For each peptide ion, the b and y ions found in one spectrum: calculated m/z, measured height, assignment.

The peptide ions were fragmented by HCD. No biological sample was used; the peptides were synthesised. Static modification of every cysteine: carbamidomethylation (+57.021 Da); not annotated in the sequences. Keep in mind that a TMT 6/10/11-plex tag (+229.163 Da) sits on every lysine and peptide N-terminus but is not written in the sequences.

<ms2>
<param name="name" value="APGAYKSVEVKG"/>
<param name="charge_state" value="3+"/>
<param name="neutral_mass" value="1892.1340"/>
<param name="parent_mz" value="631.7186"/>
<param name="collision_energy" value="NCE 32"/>
<mz>301.207 433.297 523.824 526.319 532.366 567.340 602.887 616.874 661.408 681.395 684.419 689.382 719.937 730.929 748.448 760.477 796.974 847.509</mz>
<intensity>36 6 8 3 7 7 7 8 9 12 5 2 5 6 5 4 100 8</intensity>
<label>"b1" "y2" "b6²⁺" "b4" "y3" "b7²⁺" "y7²⁺" "b8²⁺" "y4" "b9²⁺" "y8²⁺" "b5" "y9²⁺" "b10²⁺" "y10²⁺" "y5" "y11²⁺" "y6"</label>
</ms2>

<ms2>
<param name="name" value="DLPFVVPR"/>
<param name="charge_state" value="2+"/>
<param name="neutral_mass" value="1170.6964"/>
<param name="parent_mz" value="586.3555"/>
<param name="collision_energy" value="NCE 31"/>
<mz>175.119 272.172 345.197 371.240 458.281 470.309 555.334 617.377 702.402 714.430 801.471 827.514 900.539 997.592</mz>
<intensity>28 43 100 10 60 4 6 4 29 29 30 22 15 2</intensity>
<label>"y1" "y2" "b1" "y3" "b2" "y4" "b3" "y5" "b4" "y6" "b5" "y7" "b6" "b7"</label>
</ms2>

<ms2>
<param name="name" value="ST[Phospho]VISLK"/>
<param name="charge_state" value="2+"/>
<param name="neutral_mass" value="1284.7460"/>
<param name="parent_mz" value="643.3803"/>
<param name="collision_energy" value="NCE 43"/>
<mz>317.202 376.276 489.360 498.216 576.392 597.285 689.476 710.369 788.544</mz>
<intensity>35 100 30 5 67 2 33 2 18</intensity>
<label>"b1" "y1" "y2" "b2" "y3" "b3" "y4" "b4" "y5"</label>
</ms2>

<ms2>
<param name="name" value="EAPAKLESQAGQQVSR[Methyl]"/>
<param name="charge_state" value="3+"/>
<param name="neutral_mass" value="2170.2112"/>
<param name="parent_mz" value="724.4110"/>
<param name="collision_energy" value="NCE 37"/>
<mz>189.135 276.167 359.213 375.235 430.250 478.302 503.294 527.303 534.845 598.340 599.366 631.352 642.882 688.374 706.911 742.430 759.411 770.940 787.447 822.965 834.970 871.492 887.469 898.999 907.010 948.533 974.501 992.049 1103.544 1216.628</mz>
<intensity>72 12 100 9 95 68 12 5 50 9 96 6 22 33 71 52 35 37 12 8 46 93 15 40 64 14 49 12 29 21</intensity>
<label>"y1" "y2" "b1" "y3" "b2" "b5²⁺" "y4" "b3" "b6²⁺" "b4" "b7²⁺" "y5" "b8²⁺" "y6" "b9²⁺" "b10²⁺" "y7" "b11²⁺" "y12²⁺" "y13²⁺" "b12²⁺" "y14²⁺" "y8" "b13²⁺" "y15²⁺" "b14²⁺" "y9" "b15²⁺" "y10" "y11"</label>
</ms2>

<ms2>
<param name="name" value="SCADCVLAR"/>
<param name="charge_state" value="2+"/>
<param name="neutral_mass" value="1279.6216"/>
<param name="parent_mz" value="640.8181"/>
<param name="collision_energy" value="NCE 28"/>
<mz>175.119 246.156 317.202 359.240 458.309 548.270 618.339 663.297 733.366 804.403 823.328 922.396 964.434 1035.480 1106.517</mz>
<intensity>54 6 14 5 3 5 100 92 4 5 12 21 8 16 14</intensity>
<label>"y1" "y2" "b1" "y3" "y4" "b3" "y5" "b4" "y6" "y7" "b5" "b6" "y8" "b7" "b8"</label>
</ms2>

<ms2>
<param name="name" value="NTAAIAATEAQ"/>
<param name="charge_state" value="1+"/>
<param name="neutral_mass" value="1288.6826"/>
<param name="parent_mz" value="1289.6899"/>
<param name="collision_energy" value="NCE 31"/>
<mz>147.076 218.114 344.213 445.261 448.204 516.298 587.335 700.419 771.456 842.493 943.541 1072.584 1143.621</mz>
<intensity>1 2 13 18 1 40 100 86 70 43 18 20 15</intensity>
<label>"y1" "y2" "b1" "b2" "y4" "b3" "b4" "b5" "b6" "b7" "b8" "b9" "b10"</label>
</ms2>

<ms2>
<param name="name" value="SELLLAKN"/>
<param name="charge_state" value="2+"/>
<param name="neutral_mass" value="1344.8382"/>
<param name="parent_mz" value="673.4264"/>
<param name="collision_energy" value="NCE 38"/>
<mz>133.061 317.202 446.245 490.319 559.329 561.356 607.400 672.413 674.440 785.497 787.524 856.534 900.608 1029.651</mz>
<intensity>2 26 69 31 75 51 79 100 49 63 27 39 18 11</intensity>
<label>"y1" "b1" "b2" "y2" "b3" "y3" "b7²⁺" "b4" "y4" "b5" "y5" "b6" "y6" "y7"</label>
</ms2>